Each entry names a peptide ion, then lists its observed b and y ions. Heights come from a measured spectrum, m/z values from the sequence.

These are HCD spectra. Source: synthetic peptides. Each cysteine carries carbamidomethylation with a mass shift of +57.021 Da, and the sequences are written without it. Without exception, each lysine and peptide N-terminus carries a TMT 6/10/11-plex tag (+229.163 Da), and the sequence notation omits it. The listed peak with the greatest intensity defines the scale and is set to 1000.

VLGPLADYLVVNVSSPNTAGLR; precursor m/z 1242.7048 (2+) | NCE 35
    175.119/150 <y1>
    288.203/10 <y2>
    329.239/1000 <b1>
    345.224/40 <y3>
    416.262/60 <y4>
    442.323/740 <b2>
    499.344/530 <b3>
    517.309/40 <y5>
    596.397/40 <b4>
    631.352/20 <y6>
    709.481/230 <b5>
    728.405/230 <y7>
    780.518/240 <b6>
    815.437/130 <y8>
    895.545/620 <b7>
    902.469/260 <y9>
    993.536/10 <y19 2+>
    1001.537/140 <y10>
    1058.608/260 <b8>
    1115.580/390 <y11>
    1171.692/290 <b9>
    1214.649/470 <y12>
    1270.761/280 <b10>
    1313.717/340 <y13>
    1369.829/180 <b11>
    1426.801/220 <y14>
    1483.872/110 <b12>
    1582.941/90 <b13>
    1589.865/600 <y15>
    1669.973/40 <b14>
    1704.891/240 <y16>
    1757.005/20 <b15>
    1775.929/190 <y17>
    1889.013/30 <y18>
    1968.100/20 <b17>
    1986.065/230 <y19>

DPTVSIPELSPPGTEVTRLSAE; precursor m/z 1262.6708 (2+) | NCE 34
    345.197/1000 <b1>
    442.250/30 <b2>
    543.298/170 <b3>
    575.315/20 <y5>
    628.828/30 <y12 2+>
    642.366/280 <b4>
    729.398/690 <b5>
    775.431/60 <y7>
    841.933/20 <y16 2+>
    842.482/500 <b6>
    904.473/10 <y8>
    1005.521/10 <y9>
    1053.568/30 <b18 2+>
    1062.543/30 <y10>
    1068.578/100 <b8>
    1090.576/30 <y21 2+>
    1110.110/20 <b19 2+>
    1159.595/60 <y11>
    1181.661/70 <b9>
    1189.144/30 <b21 2+>
    1256.648/310 <y12>
    1268.694/120 <b10>
    1343.680/120 <y13>
    1456.764/70 <y14>
    1585.807/20 <y15>
    1682.859/470 <y16>
    1795.944/30 <y17>
    1882.976/80 <y18>
    1982.044/10 <y19>

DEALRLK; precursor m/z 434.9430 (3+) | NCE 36
    245.184/20 <y2 2+>
    323.234/40 <y3 2+>
    345.197/370 <b1>
    376.276/980 <y1>
    379.776/60 <y4 2+>
    407.735/400 <b5 2+>
    415.295/320 <y5 2+>
    464.277/60 <b6 2+>
    474.240/590 <b2>
    479.816/680 <y6 2+>
    489.360/810 <y2>
    545.277/1000 <b3>
    658.361/290 <b4>

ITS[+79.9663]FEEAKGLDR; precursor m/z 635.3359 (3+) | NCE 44
    175.119/1000 <y1>
    290.146/60 <y2>
    343.254/370 <b1>
    403.230/30 <y3>
    409.258/30 <y5 2+>
    444.302/100 <b2>
    444.777/150 <y6 2+>
    460.251/110 <y4>
    509.298/80 <y7 2+>
    573.819/30 <y8 2+>
    647.354/30 <y9 2+>
    888.546/30 <y6>
    1017.589/20 <y7>
    1146.632/20 <y8>

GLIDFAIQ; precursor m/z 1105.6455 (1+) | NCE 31
    147.076/10 <y1>
    260.160/10 <y2>
    287.192/60 <b1>
    400.276/240 <b2>
    513.360/210 <b3>
    628.387/1000 <b4>
    775.455/510 <b5>
    846.492/910 <b6>
    959.576/380 <b7>

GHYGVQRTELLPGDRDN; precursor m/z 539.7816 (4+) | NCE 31
    212.629/40 <b2 2+>
    287.192/10 <b1>
    294.161/20 <b3 2+>
    322.671/50 <b4 2+>
    337.149/680 <y6 2+>
    372.206/10 <b5 2+>
    393.691/20 <y7 2+>
    404.189/30 <y3>
    419.889/270 <b9 3+>
    424.251/170 <b2>
    457.584/280 <b10 3+>
    495.279/60 <b11 3+>
    519.216/20 <y4>
    564.809/10 <b8 2+>
    576.237/160 <y5>
    629.331/570 <b9 2+>
    644.335/10 <b4>
    673.290/770 <y6>
    685.873/1000 <b10 2+>
    707.358/30 <y12 2+>
    742.415/380 <b11 2+>
    743.404/100 <b5>
    756.892/20 <y13 2+>
    785.403/60 <y14 2+>
    866.934/20 <y15 2+>

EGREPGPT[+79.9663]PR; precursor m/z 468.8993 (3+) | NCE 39
    175.119/440 <y1>
    272.172/1000 <y2>
    286.671/200 <b3 2+>
    351.193/140 <b4 2+>
    359.213/110 <b1>
    416.234/70 <b2>
    428.230/230 <b6 2+>
    476.756/70 <b7 2+>

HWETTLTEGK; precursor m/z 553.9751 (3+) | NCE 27
    217.152/10 <y2 2+>
    277.158/21 <b2 2+>
    281.674/10 <y3 2+>
    332.197/124 <y4 2+>
    341.679/206 <b3 2+>
    367.229/113 <b1>
    376.276/113 <y1>
    388.739/31 <y5 2+>
    392.203/206 <b4 2+>
    433.297/1000 <y2>
    442.727/361 <b5 2+>
    499.269/82 <b6 2+>
    549.793/144 <b7 2+>
    553.308/113 <b2>
    562.340/722 <y3>
    614.314/31 <b8 2+>
    663.387/866 <y4>
    682.351/155 <b3>
    776.472/134 <y5>
    783.399/103 <b4>
    877.519/21 <y6>
    884.446/196 <b5>
    978.567/21 <y7>
    997.530/82 <b6>
    1098.578/21 <b7>

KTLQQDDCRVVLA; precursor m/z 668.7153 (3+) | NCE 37
    203.139/124 <y2>
    294.218/225 <b1 2+>
    344.742/326 <b2 2+>
    401.276/382 <y4>
    465.313/371 <b4 2+>
    529.342/169 <b5 2+>
    586.856/382 <b6 2+>
    587.428/135 <b1>
    644.369/787 <b7 2+>
    688.476/45 <b2>
    717.408/1000 <y6>
    724.384/124 <b8 2+>
    802.435/67 <b9 2+>
    832.435/225 <y7>
    947.461/79 <y8>
    1075.520/112 <y9>
    1203.579/79 <y10>
    1417.710/67 <y12>

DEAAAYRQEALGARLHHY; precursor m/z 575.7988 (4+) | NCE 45
    182.081/360 <y1>
    319.140/920 <y2>
    345.197/720 <b1>
    456.199/80 <y3>
    474.240/850 <b2>
    503.761/330 <b7 2+>
    519.286/40 <y9 2+>
    545.277/930 <b3>
    567.791/150 <b8 2+>
    577.971/560 <b14 3+>
    615.665/160 <b15 3+>
    616.314/1000 <b4>
    632.312/770 <b9 2+>
    661.352/210 <b16 3+>
    667.831/380 <b10 2+>
    687.351/750 <b5>
    724.373/160 <b11 2+>
    725.384/70 <y5>
    725.887/30 <y12 2+>
    752.883/370 <b12 2+>
    788.402/260 <b13 2+>
    807.418/20 <y13 2+>
    850.414/180 <b6>
    853.443/120 <y7>
    866.452/50 <b14 2+>
    913.974/40 <y16 2+>
    922.994/50 <b15 2+>
    966.527/30 <y8>
    978.495/40 <y17 2+>

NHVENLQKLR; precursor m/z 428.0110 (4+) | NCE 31
    175.119/80 <y1>
    241.140/240 <b2 2+>
    288.203/10 <y2>
    290.674/70 <b3 2+>
    323.234/20 <y3 2+>
    344.213/200 <b1>
    355.195/70 <b4 2+>
    387.263/50 <y4 2+>
    412.217/60 <b5 2+>
    443.805/80 <y5 2+>
    455.944/20 <y9 3+>
    468.759/20 <b6 2+>
    474.614/30 <b8 3+>
    481.272/610 <b2>
    500.827/370 <y6 2+>
    512.308/20 <b9 3+>
    565.348/1000 <y7 2+>
    580.340/20 <b3>
    614.882/220 <y8 2+>